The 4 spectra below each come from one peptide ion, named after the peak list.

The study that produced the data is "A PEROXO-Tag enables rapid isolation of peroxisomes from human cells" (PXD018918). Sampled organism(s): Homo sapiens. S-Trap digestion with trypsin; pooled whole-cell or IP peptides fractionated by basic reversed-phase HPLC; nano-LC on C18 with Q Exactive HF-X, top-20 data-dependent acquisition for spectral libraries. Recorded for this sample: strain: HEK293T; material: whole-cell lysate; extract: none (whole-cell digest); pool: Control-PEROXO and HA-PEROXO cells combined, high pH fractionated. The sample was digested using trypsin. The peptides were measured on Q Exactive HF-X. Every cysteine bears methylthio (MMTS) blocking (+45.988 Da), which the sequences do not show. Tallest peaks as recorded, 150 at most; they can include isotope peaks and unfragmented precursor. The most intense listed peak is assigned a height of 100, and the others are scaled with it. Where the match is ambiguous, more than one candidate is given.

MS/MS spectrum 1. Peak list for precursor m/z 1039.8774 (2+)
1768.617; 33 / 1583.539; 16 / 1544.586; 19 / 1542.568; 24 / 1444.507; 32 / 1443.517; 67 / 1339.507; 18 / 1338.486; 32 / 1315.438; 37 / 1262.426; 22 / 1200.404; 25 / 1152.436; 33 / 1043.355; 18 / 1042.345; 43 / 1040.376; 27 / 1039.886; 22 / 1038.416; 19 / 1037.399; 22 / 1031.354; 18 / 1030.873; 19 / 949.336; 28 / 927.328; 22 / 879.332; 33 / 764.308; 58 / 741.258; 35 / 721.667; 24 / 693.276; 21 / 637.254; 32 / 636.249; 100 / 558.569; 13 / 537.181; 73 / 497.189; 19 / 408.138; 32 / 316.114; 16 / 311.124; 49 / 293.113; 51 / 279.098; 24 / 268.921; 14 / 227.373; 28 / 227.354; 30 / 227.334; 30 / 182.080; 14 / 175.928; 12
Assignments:
mz,ion
182.080,y1
279.098,b2
293.113,y2-H2O
311.124,y2
316.114,int. EGE
408.138,b3
497.189,y4
537.181,b4
636.249,b5
637.254,b5 isotope
693.276,b6
741.258,y6
764.308,b7
879.332,b8
927.328,y8
1030.873,prec-H2O++
1031.354,prec-NH3++
1037.399,b10
1042.345,y9
1043.355,y9 isotope
1152.436,b11
1200.404,y11
1315.438,y12
1338.486,b13
1443.517,y14
1542.568,y15
1768.617,b17
Possible identities: {"DYEEVGADSADGEDEGEEY": 0.99}
Modifications: none
Formula: C84H115N19O43
Matched intensity: 73%
Residues whose order the peaks leave open: D1-Y2, S9-A10, G12-E13, D14-E15, G16-E17

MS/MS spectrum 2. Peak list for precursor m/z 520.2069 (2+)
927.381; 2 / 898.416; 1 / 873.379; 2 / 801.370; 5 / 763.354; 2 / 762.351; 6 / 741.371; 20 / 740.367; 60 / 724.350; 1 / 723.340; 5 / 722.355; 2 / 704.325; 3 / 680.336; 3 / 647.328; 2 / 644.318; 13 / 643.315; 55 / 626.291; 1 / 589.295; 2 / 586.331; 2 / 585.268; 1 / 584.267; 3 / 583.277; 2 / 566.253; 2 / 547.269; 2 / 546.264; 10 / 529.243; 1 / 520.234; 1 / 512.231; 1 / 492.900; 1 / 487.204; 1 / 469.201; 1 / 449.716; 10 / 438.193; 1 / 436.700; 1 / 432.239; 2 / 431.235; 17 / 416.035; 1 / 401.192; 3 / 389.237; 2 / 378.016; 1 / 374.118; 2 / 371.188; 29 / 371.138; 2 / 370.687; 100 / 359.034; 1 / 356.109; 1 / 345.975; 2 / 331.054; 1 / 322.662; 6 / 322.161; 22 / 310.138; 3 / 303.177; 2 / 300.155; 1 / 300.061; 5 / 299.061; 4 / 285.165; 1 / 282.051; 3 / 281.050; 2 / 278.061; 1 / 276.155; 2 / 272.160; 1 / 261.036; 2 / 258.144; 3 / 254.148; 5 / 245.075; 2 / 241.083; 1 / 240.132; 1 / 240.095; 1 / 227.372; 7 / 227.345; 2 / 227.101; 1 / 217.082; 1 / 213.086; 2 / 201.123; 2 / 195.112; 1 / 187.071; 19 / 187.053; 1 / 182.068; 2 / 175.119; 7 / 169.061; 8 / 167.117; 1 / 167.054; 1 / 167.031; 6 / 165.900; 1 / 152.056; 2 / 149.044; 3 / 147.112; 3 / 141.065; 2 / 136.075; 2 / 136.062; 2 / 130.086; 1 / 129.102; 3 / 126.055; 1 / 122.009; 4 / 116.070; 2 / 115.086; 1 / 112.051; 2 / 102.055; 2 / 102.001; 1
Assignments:
mz,ion
102.055,immonium E
122.009,a1
129.102,y1-H2O
130.086,y1-NH3
147.112,y1
258.144,y2-H2O
261.036,b2-NH3
276.155,y2
278.061,b2
389.237,y3
436.700,y7-H2O++
647.328,y5
762.351,y6
763.354,y6 isotope
873.379,y7-NH3
Possible identities: {"CQDEELEK": 0.90}
Modifications: only the fixed ones
Formula: C40H66N10O18S2
Matched intensity: 6%
Residues whose order the peaks leave open: C1-Q2

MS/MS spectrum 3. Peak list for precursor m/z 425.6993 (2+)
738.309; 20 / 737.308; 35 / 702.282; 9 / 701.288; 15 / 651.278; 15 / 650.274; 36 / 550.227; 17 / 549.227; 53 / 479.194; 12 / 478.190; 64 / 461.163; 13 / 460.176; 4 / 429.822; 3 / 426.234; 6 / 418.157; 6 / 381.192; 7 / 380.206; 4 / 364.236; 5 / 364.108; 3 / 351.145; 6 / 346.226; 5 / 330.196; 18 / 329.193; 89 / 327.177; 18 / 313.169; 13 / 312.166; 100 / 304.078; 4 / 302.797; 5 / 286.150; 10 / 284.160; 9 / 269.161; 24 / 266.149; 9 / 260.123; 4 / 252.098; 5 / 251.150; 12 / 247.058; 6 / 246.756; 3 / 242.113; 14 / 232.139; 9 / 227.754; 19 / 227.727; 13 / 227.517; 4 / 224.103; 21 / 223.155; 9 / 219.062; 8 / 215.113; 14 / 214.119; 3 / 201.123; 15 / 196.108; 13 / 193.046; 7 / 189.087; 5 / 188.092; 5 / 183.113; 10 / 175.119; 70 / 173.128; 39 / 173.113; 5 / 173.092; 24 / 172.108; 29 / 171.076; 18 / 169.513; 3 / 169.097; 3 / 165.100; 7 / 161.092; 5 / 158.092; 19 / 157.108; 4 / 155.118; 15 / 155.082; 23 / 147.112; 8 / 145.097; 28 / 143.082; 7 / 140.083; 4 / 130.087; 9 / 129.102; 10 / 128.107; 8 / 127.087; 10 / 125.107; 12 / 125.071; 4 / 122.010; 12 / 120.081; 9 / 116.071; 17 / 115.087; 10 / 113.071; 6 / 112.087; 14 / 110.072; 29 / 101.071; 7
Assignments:
mz,ion
112.087,immonium R-NH3
127.087,int. PG-CO
145.097,int. TA-CO
155.082,int. PG
157.108,y1-H2O
158.092,y1-NH3
161.092,int. ST-CO
171.076,int. ST-H2O
173.092,int. TA
173.128,a2
175.119,y1
183.113,b2-H2O
189.087,int. ST
201.123,b2
215.113,y2-NH3
219.062,int. CP-CO
232.139,y2
242.113,int. STA-H2O
247.058,int. CP
260.123,int. STA
284.160,b3-H2O
304.078,int. CPG
312.166,y3-NH3
313.169,y3-NH3 isotope
329.193,y3
330.196,y3 isotope
460.176,y4-H2O
461.163,y4-NH3
478.190,y4
479.194,y4 isotope
549.227,y5
550.227,y5 isotope
650.274,y6
651.278,y6 isotope
737.308,y7
738.309,y7 isotope
Possible identities: {"LSTACPGR": 0.99}
Modifications: only the fixed ones
Formula: C33H59N11O11S2
Matched intensity: 65%
Residues whose order the peaks leave open: none

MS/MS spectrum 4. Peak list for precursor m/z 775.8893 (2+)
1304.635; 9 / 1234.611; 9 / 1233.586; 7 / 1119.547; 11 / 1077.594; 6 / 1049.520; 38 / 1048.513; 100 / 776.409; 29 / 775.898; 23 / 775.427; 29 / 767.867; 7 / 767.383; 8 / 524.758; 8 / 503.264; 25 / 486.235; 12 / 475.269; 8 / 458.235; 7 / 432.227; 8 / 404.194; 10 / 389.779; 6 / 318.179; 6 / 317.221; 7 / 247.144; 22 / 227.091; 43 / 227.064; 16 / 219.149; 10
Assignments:
mz,ion
219.149,a2
247.144,b2
317.221,y3
318.179,b3
404.194,int. FANA
432.227,b4
475.269,a5
486.235,b5-NH3
503.264,b5
524.758,y10++
767.383,prec-NH3++
1048.513,y10
1049.520,y10 isotope
1119.547,y11
1233.586,y12
1304.635,y13
Possible identities: {"VFANAPDSACVIGLK": 0.90}
Modifications: only the fixed ones
Formula: C68H111N17O20S2
Matched intensity: 62%
Residues whose order the peaks leave open: V1-F2, P6-I12, G13-K15